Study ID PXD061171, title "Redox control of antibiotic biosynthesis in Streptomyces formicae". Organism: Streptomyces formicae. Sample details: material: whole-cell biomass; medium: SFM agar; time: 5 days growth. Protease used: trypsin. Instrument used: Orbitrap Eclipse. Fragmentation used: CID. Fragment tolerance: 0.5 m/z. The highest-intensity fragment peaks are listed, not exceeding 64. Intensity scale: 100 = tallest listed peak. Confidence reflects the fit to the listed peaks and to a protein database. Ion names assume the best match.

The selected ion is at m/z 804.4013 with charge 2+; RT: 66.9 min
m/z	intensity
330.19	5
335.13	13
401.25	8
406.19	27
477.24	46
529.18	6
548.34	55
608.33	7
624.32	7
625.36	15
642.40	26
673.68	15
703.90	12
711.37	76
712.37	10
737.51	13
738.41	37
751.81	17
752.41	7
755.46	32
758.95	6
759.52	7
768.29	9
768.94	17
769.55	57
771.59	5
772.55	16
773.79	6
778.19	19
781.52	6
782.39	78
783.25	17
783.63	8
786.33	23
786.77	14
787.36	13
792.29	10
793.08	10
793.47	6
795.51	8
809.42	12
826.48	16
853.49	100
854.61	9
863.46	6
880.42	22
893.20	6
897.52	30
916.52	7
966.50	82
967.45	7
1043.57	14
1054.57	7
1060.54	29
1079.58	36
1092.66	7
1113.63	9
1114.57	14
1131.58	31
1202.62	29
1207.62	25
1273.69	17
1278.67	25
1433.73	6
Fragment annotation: 335.13 y2 +C(cam)R | 406.19 y3 +A | 477.24 y4 +A | 548.34 y5 +A | 711.37 y6 +Y | 782.39 y7 +A | 853.49 y8 +A | 966.50 y9 +L | 1079.58 y10 +L | 1207.62 y11 +Q | 1278.67 y12 +A | 703.90 y13^2 +Q | 330.19 b3 +NSQ | 401.25 b4 +A | 529.18 b5 +Q | 642.40 b6 +L | 755.46 b7 +L | 826.48 b8 +A | 897.52 b9 +A | 1060.54 b10 +Y | 1131.58 b11 +A | 1202.62 b12 +A | 1273.69 b13 +A | 1433.73 b14 +C(cam) | 624.32 b6-18 | 625.36 b6-17 | 737.51 b7-18 | 809.42 b8-17 | 880.42 b9-17 | 1043.57 b10-17 | 1113.63 b11-18 | 1114.57 b11-17 | 738.41 b7-17 or y14-18^2 | 795.51 prec-18^2 | 712.37 y6 M+1 | 783.25 y7 M+1 | 854.61 y8 M+1 | 967.45 y9 M+1
Interpretation: NSQAQLLAAYAAAC(cam)R (near certain)
PTMs: carbamidomethylation on C14; Molecular formula: C67H110N22O22S; Calculated mass: 1606.7886 Da; Mass error: -0.3 ppm; Matched intensity: 76%; Bonds covered: 13 of 14; Source protein: D-inositol 3-phosphate glycosyltransferase (KY5_0165c, A0A291Q0Y9)